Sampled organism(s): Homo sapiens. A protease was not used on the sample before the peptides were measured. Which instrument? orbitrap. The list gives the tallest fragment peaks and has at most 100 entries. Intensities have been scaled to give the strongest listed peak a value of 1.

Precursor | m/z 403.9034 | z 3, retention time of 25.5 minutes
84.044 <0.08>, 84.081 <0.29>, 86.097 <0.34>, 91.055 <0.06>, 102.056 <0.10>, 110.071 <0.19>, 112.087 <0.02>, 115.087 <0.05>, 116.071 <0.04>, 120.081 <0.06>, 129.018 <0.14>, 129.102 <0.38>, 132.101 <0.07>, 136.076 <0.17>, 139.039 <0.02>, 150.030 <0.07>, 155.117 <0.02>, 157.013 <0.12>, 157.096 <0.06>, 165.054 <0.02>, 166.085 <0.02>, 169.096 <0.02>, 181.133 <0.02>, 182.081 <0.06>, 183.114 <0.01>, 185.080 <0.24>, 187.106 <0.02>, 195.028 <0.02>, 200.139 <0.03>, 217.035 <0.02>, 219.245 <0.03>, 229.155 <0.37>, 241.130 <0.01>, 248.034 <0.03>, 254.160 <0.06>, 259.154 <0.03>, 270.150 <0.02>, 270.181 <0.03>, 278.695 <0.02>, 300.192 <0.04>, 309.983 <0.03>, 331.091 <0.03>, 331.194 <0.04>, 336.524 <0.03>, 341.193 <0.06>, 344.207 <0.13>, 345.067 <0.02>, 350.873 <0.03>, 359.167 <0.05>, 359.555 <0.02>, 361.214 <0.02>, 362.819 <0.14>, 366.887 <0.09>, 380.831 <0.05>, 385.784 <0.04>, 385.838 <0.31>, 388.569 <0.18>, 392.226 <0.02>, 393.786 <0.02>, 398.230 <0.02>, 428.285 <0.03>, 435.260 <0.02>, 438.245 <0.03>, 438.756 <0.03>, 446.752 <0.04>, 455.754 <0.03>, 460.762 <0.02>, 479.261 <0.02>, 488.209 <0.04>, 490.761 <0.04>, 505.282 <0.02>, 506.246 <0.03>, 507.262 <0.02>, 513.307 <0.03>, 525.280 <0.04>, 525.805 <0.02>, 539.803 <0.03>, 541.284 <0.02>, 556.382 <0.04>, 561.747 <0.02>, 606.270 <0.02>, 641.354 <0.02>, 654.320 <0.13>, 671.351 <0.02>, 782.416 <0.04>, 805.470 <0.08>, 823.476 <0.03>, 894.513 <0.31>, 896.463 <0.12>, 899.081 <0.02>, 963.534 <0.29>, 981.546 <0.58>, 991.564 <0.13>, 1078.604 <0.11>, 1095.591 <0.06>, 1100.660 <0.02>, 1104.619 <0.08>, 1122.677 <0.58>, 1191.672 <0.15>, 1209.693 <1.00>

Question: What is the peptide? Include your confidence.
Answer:
  SPRPSEKKAPL | secure

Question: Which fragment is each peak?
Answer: 84.044 imm(E-18); 84.081 imm(K-17); 86.097 imm(L/I); 102.056 imm(E); 112.087 imm(R-17); 132.101 y1; 157.096 a2; 229.155 y2; 270.181 y5-17^2; 278.695 y5^2; 300.192 y3; 341.193 b3; 398.230 parent-17^3; 428.285 y4; 435.260 y8^2; 438.245 b4; 446.752 b8-18^2; 455.754 b8^2; 507.262 b5-18; 513.307 y9^2; 525.280 b5; 539.803 b10^2; 556.382 y5; 654.320 b6; 782.416 b7; 963.534 b9-18; 981.546 b9; 1078.604 b10; 1122.677 y10; 1209.693 parent